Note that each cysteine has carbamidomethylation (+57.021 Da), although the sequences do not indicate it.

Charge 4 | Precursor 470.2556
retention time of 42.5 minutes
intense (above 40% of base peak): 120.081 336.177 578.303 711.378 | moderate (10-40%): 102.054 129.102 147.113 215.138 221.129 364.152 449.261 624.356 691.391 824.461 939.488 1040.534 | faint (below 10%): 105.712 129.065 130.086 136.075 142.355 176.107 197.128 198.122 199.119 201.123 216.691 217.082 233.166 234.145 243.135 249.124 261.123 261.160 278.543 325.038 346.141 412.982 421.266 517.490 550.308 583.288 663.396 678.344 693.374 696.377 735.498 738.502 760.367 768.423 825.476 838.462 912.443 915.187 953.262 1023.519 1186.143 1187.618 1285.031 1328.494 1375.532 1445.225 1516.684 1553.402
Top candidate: [+42.0106]-RHIEIFTDLSSRFSK - almost certain, 99%
Modified residues: acetylation on the N-terminus | Chemical formula: C84H132N24O25 | Precursor mass error: +7.3 ppm | Bonds covered: 10 of 14 | Source protein: X-ray repair cross-complementing protein 5 (XRCC5, P13010) | Position in protein: 130-144 | Order not fixed by the main ion series: T7-D8, S10-F13
Labelled peaks: 102.054 [immonium E]; 120.081 [immonium F]; 129.102 [y1-H2O]; 130.086 [y1-NH3]; 147.113 [y1]; 199.119 [b1]; 201.123 [int LS]; 215.138 [int IE-CO]; 217.082 [int TD]; 221.129 [int FT-CO]; 233.166 [int IF-CO]; 234.145 [y2]; 243.135 [int IE]; 249.124 [int FT]; 261.160 [int IF]; 336.177 [b2]; 346.141 [int FTD-H2O]; 364.152 [int FTD]; 421.266 [a3]; 449.261 [b3]; 550.308 [a4]; 578.303 [b4]; 663.396 [a5]; 691.391 [b5]; 693.374 [y6-H2O]; 711.378 [y6]; 824.461 [y7]; 838.462 [b6]; 1023.519 [y9-NH3]; 1040.534 [y9]; 1187.618 [y10]

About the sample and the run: Source organism: Homo sapiens. Peptides were produced with trypsin as the protease. Frag. method: HCD.